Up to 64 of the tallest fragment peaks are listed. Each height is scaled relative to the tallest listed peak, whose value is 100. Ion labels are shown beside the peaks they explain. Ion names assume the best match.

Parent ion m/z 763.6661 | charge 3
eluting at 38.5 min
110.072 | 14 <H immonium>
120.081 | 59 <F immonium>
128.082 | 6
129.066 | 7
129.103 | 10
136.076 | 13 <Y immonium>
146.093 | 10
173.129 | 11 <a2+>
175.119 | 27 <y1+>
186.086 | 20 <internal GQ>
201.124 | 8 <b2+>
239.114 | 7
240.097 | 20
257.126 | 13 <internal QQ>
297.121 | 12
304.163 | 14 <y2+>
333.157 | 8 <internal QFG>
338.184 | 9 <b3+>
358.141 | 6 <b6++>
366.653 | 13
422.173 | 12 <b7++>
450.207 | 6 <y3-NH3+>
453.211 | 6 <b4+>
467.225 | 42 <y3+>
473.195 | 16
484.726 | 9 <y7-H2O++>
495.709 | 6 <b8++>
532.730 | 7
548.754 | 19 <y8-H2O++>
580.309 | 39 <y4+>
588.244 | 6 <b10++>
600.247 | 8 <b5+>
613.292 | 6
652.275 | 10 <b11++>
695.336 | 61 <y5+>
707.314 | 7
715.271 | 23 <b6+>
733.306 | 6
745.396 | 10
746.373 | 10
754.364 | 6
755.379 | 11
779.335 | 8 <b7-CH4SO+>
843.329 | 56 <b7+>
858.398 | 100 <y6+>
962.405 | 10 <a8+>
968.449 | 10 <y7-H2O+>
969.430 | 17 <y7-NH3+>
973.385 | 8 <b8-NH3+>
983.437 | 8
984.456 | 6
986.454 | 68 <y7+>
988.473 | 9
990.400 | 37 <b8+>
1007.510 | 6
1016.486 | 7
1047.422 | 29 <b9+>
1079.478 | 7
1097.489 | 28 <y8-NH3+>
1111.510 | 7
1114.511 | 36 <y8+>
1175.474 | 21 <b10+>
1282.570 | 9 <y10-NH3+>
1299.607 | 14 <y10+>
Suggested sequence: TVHDM[Oxidation]DQFGQQQYDIYER - 99%
Mods: oxidation on M5
Chemical formula: C98H141N27O35S
Theoretical neutral mass: 2287.9804 Da
Share of listed intensity explained: 81%
Backbone bonds with an ion: 16 of 17
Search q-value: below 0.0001
Organism: Mus musculus
Residues whose order the peaks leave open: T1-V2

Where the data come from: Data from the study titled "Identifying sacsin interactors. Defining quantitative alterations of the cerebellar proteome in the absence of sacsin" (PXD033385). The study's record names Homo sapiens and Mus musculus. The sample: strain: C57BL/6; material: cerebellum; genotype: wild type; extract: whole tissue lysate (8 M urea); method: Orbitrap Exploris 480. The digest was prepared with trypsin. Precursors were fragmented using HCD.